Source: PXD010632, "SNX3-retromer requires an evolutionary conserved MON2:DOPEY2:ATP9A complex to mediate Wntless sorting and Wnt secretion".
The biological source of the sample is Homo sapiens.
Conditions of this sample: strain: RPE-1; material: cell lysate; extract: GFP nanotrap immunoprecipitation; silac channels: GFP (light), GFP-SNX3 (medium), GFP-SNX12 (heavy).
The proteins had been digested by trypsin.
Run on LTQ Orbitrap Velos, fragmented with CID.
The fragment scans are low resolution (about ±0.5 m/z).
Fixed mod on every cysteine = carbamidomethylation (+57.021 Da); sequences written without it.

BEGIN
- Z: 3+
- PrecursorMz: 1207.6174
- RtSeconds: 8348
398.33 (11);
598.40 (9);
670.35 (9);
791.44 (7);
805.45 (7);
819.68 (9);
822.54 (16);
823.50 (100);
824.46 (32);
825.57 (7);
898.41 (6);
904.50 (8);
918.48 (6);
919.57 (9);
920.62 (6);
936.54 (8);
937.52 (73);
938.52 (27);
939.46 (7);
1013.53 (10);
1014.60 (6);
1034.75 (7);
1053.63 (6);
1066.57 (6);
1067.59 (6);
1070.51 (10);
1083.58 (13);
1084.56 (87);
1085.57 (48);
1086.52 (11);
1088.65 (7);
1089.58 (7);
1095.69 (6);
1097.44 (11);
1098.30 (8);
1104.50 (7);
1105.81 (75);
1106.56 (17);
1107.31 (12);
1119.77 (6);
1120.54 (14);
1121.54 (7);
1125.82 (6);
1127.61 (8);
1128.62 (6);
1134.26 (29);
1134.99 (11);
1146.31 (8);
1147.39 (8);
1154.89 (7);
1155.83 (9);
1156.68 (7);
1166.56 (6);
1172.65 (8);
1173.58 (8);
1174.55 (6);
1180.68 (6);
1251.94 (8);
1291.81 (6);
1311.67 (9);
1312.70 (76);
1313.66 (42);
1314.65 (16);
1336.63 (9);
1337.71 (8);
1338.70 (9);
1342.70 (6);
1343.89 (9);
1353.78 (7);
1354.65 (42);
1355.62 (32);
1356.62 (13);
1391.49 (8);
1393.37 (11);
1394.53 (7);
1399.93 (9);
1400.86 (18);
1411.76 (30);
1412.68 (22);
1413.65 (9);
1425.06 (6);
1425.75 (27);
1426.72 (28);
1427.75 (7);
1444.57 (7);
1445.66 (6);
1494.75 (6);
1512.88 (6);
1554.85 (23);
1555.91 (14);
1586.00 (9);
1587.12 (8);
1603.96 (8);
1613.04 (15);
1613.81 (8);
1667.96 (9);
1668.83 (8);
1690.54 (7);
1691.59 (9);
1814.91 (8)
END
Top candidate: LNSK[Label:13C(6)15N(2)]PQDLTDAYGPPSNFLEIDIFNPQTVGVGR[Label:13C(6)15N(4)]
Estimated probability: 99%
Modifications: a heavy SILAC label on K4 and a heavy SILAC label on R33
Neutral mass: 3619.830 Da
Residues the ladder does not order: L1-K4, P5-D7, T9-D10, A11-Y12, P14-N17, D22-I23, P26-Q27, T28-V29, G30-V31, G32-R33
Peak labels:
398.33,y4+
598.40,y6+
823.50,y8+
937.52,y9+
1084.56,y10+
1312.70,y12+
1425.75,y13+
1554.85,y14+
1667.96,y15+
1814.91,y16+
1105.81,y20++
1134.26,y21++
1586.00,y29++
791.44,b7+
904.50,b8+
1120.54,b10+
1354.65,b12+
1411.76,b13+
1342.70,b24++
1399.93,b25++
1690.54,b31++
805.45,y8-H2O+
919.57,y9-H2O+
1066.57,y10-H2O+
1067.59,y10-NH3+
1180.68,y11-NH3+
1336.63,b12-H2O+
1089.58,b20-H2O++
824.46,y8+ isotope
920.62,y9-H2O+ isotope
938.52,y9+ isotope
1085.57,y10+ isotope
1121.54,b10+ isotope
1313.66,y12+ isotope
1355.62,b12+ isotope
1412.68,b13+ isotope
1426.72,y13+ isotope
1555.91,y14+ isotope
1668.83,y15+ isotope